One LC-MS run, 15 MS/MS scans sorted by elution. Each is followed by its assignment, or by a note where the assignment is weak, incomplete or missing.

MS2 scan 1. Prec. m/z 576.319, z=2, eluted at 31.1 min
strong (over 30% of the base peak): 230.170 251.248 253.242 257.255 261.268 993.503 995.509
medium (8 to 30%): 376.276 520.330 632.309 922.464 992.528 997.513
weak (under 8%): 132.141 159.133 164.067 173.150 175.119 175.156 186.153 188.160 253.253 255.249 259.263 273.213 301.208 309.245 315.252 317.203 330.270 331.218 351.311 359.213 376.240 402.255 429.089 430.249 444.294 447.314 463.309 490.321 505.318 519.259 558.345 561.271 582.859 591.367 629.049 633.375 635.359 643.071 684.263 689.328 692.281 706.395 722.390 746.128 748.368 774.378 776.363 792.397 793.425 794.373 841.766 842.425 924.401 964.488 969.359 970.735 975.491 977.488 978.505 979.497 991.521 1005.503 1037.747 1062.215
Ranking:
1. [TMT6plex]-SEDAGSK[TMT6plex], likely, 65%
2. [TMT6plex]-EASDGSK[TMT6plex], long shot, 15%
3. none of these, long shot, 20%
Labelled peaks for the first candidate: 230.170 [whole tag], 317.203 [b1], 376.276 [y1], 463.309 [y2], 520.330 [y3], 561.271 [b3], 591.367 [y4], 632.309 [b4], 689.328 [b5], 706.395 [y5], 748.368 [a6], 776.363 [b6]

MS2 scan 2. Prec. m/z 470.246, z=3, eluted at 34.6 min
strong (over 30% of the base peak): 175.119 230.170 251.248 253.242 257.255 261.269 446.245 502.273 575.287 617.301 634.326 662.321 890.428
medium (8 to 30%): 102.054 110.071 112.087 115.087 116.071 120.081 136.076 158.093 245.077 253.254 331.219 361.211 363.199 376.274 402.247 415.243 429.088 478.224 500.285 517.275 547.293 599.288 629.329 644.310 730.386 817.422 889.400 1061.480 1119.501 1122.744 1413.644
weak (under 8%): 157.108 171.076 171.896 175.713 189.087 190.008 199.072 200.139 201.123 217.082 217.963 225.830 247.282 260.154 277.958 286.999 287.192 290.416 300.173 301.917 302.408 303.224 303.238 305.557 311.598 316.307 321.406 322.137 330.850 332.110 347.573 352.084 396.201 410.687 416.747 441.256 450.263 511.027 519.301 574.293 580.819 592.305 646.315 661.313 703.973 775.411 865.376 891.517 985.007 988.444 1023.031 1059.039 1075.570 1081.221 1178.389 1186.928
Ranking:
1. [TMT6plex]-TDESLDSTRR, near certain, 99%
Labelled peaks: 102.054 [imm(E)], 112.087 [imm(R-NH3)], 157.108 [y1-H2O], 158.093 [y1-NH3], 175.119 [y1], 230.170 [whole tag], 260.154 [y4(2+)], 303.224 [a1], 331.219 [b1], 332.110 [int DES], 415.243 [y3-NH3], 446.245 [b2], 502.273 [y4-NH3], 519.301 [y4], 547.293 [a3], 575.287 [b3], 617.301 [y5-NH3], 634.326 [y5], 644.310 [b4-H2O], 662.321 [b4], 730.386 [y6-NH3], 775.411 [b5], 817.422 [y7-NH3], 890.428 [b6], 1061.480 [y9-NH3]

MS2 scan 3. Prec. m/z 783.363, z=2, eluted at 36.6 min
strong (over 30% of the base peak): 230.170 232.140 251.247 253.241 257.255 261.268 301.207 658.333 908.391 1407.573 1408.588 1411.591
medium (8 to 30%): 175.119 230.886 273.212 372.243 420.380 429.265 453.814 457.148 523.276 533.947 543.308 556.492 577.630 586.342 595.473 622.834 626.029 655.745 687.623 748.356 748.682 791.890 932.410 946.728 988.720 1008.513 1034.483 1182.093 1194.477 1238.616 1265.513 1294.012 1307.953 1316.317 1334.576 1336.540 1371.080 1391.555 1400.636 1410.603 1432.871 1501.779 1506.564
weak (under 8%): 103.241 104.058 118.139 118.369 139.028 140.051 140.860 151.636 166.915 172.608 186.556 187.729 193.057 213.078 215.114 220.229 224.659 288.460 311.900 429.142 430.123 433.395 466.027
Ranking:
1. [TMT6plex]-AAGNDC[Carbamidomethyl]GGTSVDGR, near certain, 99%
Labelled peaks: 175.119 [y1], 215.114 [y2-NH3], 230.170 [whole tag], 232.140 [y2], 273.212 [a1], 301.207 [b1], 372.243 [b2], 429.265 [b3], 543.308 [b4], 658.333 [b5], 748.356 [y8], 908.391 [y9], 932.410 [b8], 1194.477 [y12], 1265.513 [y13], 1334.576 [b12]

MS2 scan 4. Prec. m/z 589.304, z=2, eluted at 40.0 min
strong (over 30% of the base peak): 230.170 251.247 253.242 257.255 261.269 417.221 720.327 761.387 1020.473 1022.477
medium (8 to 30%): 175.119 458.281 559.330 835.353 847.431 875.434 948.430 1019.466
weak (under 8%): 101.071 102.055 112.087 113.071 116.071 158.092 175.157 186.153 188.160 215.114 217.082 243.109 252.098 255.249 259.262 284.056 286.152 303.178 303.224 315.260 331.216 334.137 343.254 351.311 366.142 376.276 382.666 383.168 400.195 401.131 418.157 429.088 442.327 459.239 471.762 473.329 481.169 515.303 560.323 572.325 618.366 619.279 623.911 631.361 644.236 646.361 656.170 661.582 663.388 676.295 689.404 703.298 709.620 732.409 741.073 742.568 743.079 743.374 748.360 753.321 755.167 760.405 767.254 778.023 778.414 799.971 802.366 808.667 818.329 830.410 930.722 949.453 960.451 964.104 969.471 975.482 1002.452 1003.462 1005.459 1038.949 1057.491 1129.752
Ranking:
1. [TMT6plex]-IDTSDNQR, near certain, 99%
Labelled peaks: 101.071 [imm(Q)], 112.087 [imm(R-NH3)], 158.092 [y1-NH3], 175.119 [y1], 230.170 [whole tag], 286.152 [y2-NH3], 303.178 [y2], 315.260 [a1], 343.254 [b1], 400.195 [y3-NH3], 417.221 [y3], 418.157 [int TSDN], 458.281 [b2], 559.330 [b3], 618.366 [a4], 619.279 [y5], 646.361 [b4], 703.298 [y6-NH3], 720.327 [y6], 743.374 [b5-H2O], 761.387 [b5], 818.329 [y7-NH3], 835.353 [y7], 847.431 [a6], 875.434 [b6]

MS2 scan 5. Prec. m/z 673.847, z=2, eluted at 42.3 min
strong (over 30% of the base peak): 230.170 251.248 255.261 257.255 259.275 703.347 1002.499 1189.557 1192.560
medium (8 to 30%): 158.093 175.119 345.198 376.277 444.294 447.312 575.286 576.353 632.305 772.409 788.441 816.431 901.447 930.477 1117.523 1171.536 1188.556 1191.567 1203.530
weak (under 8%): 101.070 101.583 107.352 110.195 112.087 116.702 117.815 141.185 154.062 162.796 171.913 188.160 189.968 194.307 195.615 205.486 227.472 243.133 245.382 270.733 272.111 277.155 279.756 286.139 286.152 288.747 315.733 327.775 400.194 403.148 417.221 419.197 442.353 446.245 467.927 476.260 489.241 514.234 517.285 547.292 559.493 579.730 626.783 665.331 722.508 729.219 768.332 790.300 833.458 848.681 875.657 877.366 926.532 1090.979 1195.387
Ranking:
1. [TMT6plex]-DTEGALNNQR, near certain, 99%
Labelled peaks: 101.070 [imm(Q)], 112.087 [imm(R-NH3)], 158.093 [y1-NH3], 175.119 [y1], 230.170 [whole tag], 286.152 [y2-NH3], 345.198 [b1], 400.194 [y3-NH3], 417.221 [y3], 446.245 [b2], 514.234 [y4-NH3], 547.292 [a3], 575.286 [b3], 632.305 [b4], 665.331 [parent-NH3(2+)], 703.347 [b5], 772.409 [y7], 788.441 [a6], 816.431 [b6], 901.447 [y8], 930.477 [b7], 1002.499 [y9]

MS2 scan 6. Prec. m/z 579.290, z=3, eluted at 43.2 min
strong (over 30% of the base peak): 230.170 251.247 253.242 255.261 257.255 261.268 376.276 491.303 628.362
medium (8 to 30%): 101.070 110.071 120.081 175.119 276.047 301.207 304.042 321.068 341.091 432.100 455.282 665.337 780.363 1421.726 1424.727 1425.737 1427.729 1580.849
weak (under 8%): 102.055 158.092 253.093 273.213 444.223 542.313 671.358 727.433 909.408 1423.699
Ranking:
1. [TMT6plex]-APGSEREDSQQFR, very likely, 90%
Labelled peaks: 101.070 [imm(Q)], 102.055 [imm(E)], 120.081 [imm(F)], 158.092 [y1-NH3], 175.119 [y1], 230.170 [whole tag], 273.213 [a1], 301.207 [b1], 455.282 [b3], 542.313 [b4], 665.337 [y5], 671.358 [b5], 780.363 [y6], 909.408 [y7]

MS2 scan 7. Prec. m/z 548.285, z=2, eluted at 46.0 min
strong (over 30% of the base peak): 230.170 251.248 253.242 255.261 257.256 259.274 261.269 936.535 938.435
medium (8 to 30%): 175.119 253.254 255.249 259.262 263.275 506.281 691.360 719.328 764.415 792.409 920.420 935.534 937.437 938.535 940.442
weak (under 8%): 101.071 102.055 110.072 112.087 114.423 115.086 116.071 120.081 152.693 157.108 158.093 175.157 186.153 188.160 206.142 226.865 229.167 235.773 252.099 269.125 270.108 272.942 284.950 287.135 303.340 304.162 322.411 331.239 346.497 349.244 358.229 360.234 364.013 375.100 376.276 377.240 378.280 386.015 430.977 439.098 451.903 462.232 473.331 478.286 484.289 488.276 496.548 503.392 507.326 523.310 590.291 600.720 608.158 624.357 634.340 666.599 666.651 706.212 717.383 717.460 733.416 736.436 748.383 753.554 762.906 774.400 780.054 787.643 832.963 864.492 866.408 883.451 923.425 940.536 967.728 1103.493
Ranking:
1. [TMT6plex]-FEQGTER, very likely, 90%
Labelled peaks: 101.071 [imm(Q)], 102.055 [imm(E)], 112.087 [imm(R-NH3)], 120.081 [imm(F)], 157.108 [y1-H2O], 158.093 [y1-NH3], 175.119 [y1], 230.170 [whole tag], 287.135 [y2-NH3], 304.162 [y2], 349.244 [a1], 377.240 [b1], 462.232 [y4], 478.286 [a2], 488.276 [b2-H2O], 506.281 [b2], 590.291 [y5], 634.340 [b3], 691.360 [b4], 719.328 [y6], 764.415 [a5], 774.400 [b5-H2O], 792.409 [b5]

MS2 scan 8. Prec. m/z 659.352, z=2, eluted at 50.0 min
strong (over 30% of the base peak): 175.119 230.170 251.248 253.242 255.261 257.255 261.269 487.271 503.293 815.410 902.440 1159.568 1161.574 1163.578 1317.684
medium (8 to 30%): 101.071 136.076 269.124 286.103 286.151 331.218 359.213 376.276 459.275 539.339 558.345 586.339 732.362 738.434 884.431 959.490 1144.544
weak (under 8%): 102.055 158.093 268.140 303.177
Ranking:
1. [TMT6plex]-EQVNDSIQR, near certain, 99%
Labelled peaks: 101.071 [imm(Q)], 102.055 [imm(E)], 158.093 [y1-NH3], 175.119 [y1], 230.170 [whole tag], 286.151 [y2-NH3], 303.177 [y2], 331.218 [a1], 359.213 [b1], 459.275 [a2], 487.271 [b2], 503.293 [y4], 558.345 [a3], 586.339 [b3], 732.362 [y6], 815.410 [b5], 884.431 [b6-H2O], 902.440 [b6], 959.490 [y8]

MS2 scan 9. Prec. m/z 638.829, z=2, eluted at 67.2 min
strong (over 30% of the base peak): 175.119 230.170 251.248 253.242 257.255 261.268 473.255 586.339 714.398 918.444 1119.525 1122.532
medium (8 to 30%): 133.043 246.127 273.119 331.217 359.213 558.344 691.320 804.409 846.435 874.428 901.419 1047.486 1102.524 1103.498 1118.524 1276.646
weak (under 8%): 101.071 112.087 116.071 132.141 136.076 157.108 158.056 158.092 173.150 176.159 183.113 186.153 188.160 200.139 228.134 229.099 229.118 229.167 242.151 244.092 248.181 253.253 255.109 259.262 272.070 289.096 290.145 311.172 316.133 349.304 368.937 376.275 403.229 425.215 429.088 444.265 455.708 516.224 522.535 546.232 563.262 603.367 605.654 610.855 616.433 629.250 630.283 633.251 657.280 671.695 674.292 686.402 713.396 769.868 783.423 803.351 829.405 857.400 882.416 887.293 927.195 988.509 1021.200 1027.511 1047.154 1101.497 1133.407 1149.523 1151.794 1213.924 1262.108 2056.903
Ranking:
1. [TMT6plex]-ENIQC[Carbamidomethyl]IDR, near certain, 99%
Labelled peaks: 101.071 [imm(Q)], 112.087 [imm(R-NH3)], 133.043 [imm(C(cam))], 157.108 [y1-H2O], 158.092 [y1-NH3], 175.119 [y1], 230.170 [whole tag], 273.119 [y2-NH3], 290.145 [y2], 331.217 [a1], 359.213 [b1], 403.229 [y3], 473.255 [b2], 516.224 [int NIQC[Carbamidomethyl]], 546.232 [y4-NH3], 558.344 [a3], 563.262 [y4], 586.339 [b3], 674.292 [y5-NH3], 686.402 [a4], 691.320 [y5], 714.398 [b4], 804.409 [y6], 846.435 [a5], 857.400 [b5-NH3], 874.428 [b5], 901.419 [y7-NH3], 918.444 [y7], 1276.646 [parent]

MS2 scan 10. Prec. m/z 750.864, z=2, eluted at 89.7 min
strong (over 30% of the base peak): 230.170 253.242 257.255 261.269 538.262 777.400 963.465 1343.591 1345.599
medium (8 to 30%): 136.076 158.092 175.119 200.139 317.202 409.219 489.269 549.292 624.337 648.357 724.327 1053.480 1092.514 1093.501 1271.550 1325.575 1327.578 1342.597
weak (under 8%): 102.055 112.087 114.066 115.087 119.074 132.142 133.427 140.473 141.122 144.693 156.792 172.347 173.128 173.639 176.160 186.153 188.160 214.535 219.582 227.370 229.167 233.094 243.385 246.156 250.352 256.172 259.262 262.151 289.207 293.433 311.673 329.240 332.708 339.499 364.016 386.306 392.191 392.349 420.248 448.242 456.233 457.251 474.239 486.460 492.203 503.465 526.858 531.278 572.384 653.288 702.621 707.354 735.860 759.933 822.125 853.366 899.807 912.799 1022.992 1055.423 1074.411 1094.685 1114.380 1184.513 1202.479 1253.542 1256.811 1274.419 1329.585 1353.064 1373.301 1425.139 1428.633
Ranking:
1. [TMT6plex]-SMTVEADEYAR, near certain, 99%
Labelled peaks: 102.055 [imm(E)], 112.087 [imm(R-NH3)], 136.076 [imm(Y)], 158.092 [y1-NH3], 175.119 [y1], 230.170 [whole tag], 246.156 [y2], 289.207 [a1], 317.202 [b1], 392.191 [y3-NH3], 409.219 [y3], 420.248 [a2], 448.242 [b2], 531.278 [b3-H2O], 538.262 [y4], 549.292 [b3], 648.357 [b4], 653.288 [y5], 724.327 [y6], 777.400 [b5], 853.366 [y7], 963.465 [b7], 1053.480 [y9], 1092.514 [b8], 1184.513 [y10]

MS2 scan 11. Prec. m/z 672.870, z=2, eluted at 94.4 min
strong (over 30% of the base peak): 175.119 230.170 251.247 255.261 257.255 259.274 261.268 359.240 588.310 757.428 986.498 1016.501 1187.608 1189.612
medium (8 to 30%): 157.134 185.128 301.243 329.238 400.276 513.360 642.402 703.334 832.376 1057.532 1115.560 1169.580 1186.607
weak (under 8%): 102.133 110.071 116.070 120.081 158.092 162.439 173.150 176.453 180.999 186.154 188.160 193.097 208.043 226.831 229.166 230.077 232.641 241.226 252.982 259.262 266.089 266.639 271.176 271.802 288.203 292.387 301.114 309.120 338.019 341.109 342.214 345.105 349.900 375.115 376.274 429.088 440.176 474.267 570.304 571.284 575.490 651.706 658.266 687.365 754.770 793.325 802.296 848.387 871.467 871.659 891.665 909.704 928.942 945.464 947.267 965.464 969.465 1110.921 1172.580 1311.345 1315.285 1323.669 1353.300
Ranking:
1. [TMT6plex]-VALEDNDAIR, near certain, 99%
Labelled peaks: 158.092 [y1-NH3], 175.119 [y1], 230.170 [whole tag], 271.176 [y2-NH3], 288.203 [y2], 301.114 [int NDA], 301.243 [a1], 329.238 [b1], 342.214 [y3-NH3], 345.105 [int DND], 359.240 [y3], 400.276 [b2], 474.267 [y4], 513.360 [b3], 570.304 [y5-H2O], 571.284 [y5-NH3], 588.310 [y5], 642.402 [b4], 703.334 [y6], 757.428 [b5], 832.376 [y7], 871.467 [b6], 945.464 [y8], 969.465 [b7-NH3], 986.498 [b7], 1016.501 [y9], 1057.532 [b8]

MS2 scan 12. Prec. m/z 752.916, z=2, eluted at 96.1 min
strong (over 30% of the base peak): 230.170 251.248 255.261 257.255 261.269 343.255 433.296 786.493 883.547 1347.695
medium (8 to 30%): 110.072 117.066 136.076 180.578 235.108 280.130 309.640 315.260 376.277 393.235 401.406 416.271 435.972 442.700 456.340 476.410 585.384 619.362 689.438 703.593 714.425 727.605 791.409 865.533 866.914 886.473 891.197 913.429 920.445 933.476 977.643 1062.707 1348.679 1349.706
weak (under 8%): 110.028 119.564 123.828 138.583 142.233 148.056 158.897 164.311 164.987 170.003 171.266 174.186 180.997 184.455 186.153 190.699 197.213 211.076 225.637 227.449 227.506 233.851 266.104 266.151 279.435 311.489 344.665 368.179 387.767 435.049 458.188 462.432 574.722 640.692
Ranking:
1. [TMT6plex]-IIEEGDADGK[TMT6plex], near certain, 99%
Labelled peaks: 230.170 [whole tag], 315.260 [a1], 343.255 [b1], 376.277 [y1], 416.271 [y2-NH3], 433.296 [y2], 456.340 [b2], 585.384 [b3], 619.362 [y4], 714.425 [b4], 791.409 [y6], 886.473 [b6], 920.445 [y7]

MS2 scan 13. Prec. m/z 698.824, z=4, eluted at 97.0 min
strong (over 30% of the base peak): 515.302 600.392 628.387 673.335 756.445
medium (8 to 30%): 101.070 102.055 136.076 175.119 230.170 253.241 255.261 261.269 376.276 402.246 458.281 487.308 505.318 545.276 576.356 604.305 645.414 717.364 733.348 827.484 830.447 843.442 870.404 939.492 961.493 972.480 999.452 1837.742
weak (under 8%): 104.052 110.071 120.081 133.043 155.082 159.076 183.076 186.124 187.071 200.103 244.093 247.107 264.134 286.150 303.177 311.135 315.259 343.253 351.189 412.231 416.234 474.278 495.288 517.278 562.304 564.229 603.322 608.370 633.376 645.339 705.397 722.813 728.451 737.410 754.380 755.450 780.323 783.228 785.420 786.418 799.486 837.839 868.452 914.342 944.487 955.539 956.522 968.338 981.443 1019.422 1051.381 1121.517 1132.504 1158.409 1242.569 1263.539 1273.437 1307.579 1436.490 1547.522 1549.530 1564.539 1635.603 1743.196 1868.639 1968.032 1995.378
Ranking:
1. [TMT6plex]-LDGLQAQYDDEC[Carbamidomethyl]REHESDVQR, near certain, 99%
Labelled peaks: 101.070 [imm(Q)], 102.055 [imm(E)], 110.071 [imm(H)], 133.043 [imm(C(cam))], 136.076 [imm(Y)], 175.119 [y1], 200.103 [int QA], 230.170 [whole tag], 286.150 [y2-NH3], 303.177 [y2], 315.259 [a1], 343.253 [b1], 402.246 [y3], 458.281 [b2], 487.308 [a3], 515.302 [b3], 517.278 [y4], 600.392 [a4], 604.305 [y5], 628.387 [b4], 722.813 [y11(2+)], 728.451 [a5], 733.348 [y6], 756.445 [b5], 780.323 [y12(2+)], 799.486 [a6], 827.484 [b6], 837.839 [y13(2+)], 870.404 [y7], 955.539 [b7], 981.443 [y8-H2O], 999.452 [y8], 1837.742 [y14]

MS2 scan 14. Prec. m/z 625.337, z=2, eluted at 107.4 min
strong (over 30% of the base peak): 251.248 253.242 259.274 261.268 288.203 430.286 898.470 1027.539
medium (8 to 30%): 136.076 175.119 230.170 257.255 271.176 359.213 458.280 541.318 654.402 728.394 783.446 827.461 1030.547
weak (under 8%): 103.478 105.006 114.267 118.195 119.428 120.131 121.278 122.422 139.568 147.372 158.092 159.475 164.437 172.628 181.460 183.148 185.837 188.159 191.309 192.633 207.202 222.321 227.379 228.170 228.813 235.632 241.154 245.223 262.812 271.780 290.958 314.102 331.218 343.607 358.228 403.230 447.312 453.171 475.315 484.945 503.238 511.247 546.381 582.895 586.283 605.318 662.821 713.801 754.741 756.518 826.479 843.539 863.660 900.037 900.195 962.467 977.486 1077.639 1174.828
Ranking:
1. [TMT6plex]-EVM[Oxidation]LEDLR, near certain, 98%
Labelled peaks: 158.092 [y1-NH3], 175.119 [y1], 230.170 [whole tag], 271.176 [y2-NH3], 288.203 [y2], 331.218 [a1], 359.213 [b1], 403.230 [y3], 430.286 [a2], 458.280 [b2], 541.318 [b3-CH4SO], 605.318 [b3], 654.402 [b4-CH4SO], 728.394 [y6-CH4SO], 783.446 [b5-CH4SO], 827.461 [y7-CH4SO], 898.470 [b6-CH4SO], 962.467 [b6]

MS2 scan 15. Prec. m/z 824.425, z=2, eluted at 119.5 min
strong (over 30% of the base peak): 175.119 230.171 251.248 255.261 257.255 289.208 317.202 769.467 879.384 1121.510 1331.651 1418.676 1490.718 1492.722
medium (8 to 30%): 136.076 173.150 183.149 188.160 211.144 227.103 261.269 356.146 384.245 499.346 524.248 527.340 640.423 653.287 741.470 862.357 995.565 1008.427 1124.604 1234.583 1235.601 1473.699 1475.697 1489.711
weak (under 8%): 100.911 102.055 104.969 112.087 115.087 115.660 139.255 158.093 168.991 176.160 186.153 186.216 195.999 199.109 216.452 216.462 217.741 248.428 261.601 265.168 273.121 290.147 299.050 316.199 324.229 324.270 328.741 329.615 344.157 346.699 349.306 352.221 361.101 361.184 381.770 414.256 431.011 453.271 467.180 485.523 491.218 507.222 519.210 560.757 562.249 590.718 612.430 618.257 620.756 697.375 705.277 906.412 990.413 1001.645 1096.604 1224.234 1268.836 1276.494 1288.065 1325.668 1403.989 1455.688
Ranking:
1. [TMT6plex]-SPILEPEEYADR, near certain, 99%
Labelled peaks: 102.055 [imm(E)], 112.087 [imm(R-NH3)], 136.076 [imm(Y)], 158.093 [y1-NH3], 175.119 [y1], 183.149 [int PI-CO], 199.109 [int EP-CO], 211.144 [int PI], 227.103 [int EP], 230.171 [whole tag], 273.121 [y2-NH3], 289.208 [a1], 290.147 [y2], 317.202 [b1], 324.229 [int PIL], 344.157 [y3-NH3], 356.146 [int EPE], 361.184 [y3], 414.256 [b2], 453.271 [int PILE], 499.346 [a3], 507.222 [y4-NH3], 519.210 [int PEEY], 524.248 [y4], 527.340 [b3], 612.430 [a4], 640.423 [b4], 653.287 [y5], 705.277 [int PEEYAD], 741.470 [a5], 769.467 [b5], 862.357 [y7-NH3], 879.384 [y7], 990.413 [y8-H2O], 995.565 [b7], 1008.427 [y8], 1096.604 [a8], 1121.510 [y9], 1124.604 [b8], 1234.583 [y10], 1331.651 [y11]

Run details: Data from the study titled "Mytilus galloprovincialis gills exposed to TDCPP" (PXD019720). The analysed material came from Mytilus galloprovincialis. Experimental condition: run type: fraction series; material: gills; mixed conditions: control, solvent control (acetone) and TDCPP 10 µg/L at 7 and 28 days; extract: high pH reversed-phase peptide fraction; fraction: fraction 1. The peptides result from digestion with trypsin. The measurements were made on LTQ Orbitrap Elite.